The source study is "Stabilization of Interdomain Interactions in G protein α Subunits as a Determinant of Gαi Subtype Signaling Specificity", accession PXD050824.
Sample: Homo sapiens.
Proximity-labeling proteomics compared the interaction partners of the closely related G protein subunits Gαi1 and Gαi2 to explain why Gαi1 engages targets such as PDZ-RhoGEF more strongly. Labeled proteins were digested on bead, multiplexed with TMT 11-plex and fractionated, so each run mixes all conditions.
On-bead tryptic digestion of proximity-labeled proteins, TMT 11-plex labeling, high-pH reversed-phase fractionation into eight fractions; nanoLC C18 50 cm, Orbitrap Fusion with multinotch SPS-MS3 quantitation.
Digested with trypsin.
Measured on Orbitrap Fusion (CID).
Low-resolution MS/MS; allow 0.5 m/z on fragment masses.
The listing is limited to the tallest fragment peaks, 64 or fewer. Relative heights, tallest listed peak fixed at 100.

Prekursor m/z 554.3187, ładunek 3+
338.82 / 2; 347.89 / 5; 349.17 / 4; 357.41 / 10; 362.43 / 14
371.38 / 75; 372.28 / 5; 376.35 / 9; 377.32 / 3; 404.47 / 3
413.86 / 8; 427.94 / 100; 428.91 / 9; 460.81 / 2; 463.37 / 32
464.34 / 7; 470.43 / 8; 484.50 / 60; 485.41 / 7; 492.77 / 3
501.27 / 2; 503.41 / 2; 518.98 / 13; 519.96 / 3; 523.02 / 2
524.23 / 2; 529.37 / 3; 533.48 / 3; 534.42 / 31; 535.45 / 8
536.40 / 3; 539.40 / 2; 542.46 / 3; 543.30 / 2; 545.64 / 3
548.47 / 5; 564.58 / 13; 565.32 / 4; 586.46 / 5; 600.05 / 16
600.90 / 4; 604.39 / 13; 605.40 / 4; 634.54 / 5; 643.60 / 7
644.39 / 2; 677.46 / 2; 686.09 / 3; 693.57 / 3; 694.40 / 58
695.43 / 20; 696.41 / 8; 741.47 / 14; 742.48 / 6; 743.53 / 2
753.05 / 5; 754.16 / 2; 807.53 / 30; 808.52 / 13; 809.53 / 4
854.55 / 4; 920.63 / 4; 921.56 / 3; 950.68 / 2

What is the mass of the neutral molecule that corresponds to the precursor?
Subtract 1.00728 from the m/z and multiply the result by 3: 1659.934 Da.

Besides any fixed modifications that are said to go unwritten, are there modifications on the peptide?
Yes, the peptide has a TMT 6/10/11-plex tag on the N-terminus, carbamidomethylation on C8 and a TMT 6/10/11-plex tag on K11.

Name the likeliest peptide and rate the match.
[TMT6plex]-SSVTHLLC[Carbamidomethyl]ASK[TMT6plex] [99%]

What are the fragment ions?
427.94 b6^2
371.38 b5^2
484.50 b7^2
694.40 y4
463.37 y2
534.42 y3
807.53 y5
695.43 y4+i
600.05 b9^2
362.43 b5-18^2
741.47 b5
564.58 b8^2
808.52 y5+i
604.39 b4
376.35 y1
535.45 y3+i
464.34 y2+i
742.48 b5+i
605.40 b4+i
920.63 y6
854.55 b6
529.37 y7^2
921.56 y6+i
377.32 y1+i
460.81 y6^2
503.41 b3

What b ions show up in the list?
b3, b4, b5, b6, b7, b8 and b9.

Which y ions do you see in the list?
y1, y2, y3, y4, y5, y6 and y7.

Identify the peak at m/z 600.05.
The ion b9^2 gives the peak at m/z 600.05; it corresponds to the first 9 residues (SSVTHLLCA), charge 2+.

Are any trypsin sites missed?
No missed cleavages.